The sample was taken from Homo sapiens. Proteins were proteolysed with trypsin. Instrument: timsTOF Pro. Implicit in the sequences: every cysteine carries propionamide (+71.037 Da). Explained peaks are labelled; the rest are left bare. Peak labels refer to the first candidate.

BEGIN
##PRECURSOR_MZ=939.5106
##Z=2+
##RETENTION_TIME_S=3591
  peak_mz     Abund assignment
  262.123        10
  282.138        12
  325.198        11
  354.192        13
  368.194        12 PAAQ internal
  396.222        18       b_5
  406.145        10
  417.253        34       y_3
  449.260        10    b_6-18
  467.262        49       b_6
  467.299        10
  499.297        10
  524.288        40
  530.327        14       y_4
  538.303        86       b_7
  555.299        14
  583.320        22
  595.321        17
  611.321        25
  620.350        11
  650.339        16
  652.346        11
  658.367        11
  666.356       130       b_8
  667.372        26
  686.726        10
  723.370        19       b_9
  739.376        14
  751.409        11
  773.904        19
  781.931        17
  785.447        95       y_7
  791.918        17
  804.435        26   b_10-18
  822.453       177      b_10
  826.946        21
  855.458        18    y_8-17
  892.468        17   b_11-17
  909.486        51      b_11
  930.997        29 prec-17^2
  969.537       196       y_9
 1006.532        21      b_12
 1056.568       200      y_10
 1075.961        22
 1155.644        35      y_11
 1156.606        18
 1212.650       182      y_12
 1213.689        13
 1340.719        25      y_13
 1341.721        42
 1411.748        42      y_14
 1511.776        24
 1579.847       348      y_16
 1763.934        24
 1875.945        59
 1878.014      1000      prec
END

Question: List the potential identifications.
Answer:
* LGGAPAAQGVSPSPSAILER 0.99

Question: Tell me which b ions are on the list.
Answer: b5, b6, b7, b8, b9, b10, b11 and b12.

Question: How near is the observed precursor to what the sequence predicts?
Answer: Calculation gives m/z 939.5076, hence an error of +3.2 ppm.

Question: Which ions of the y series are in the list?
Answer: y3, y4, y7, y9, y10, y11, y12, y13, y14 and y16.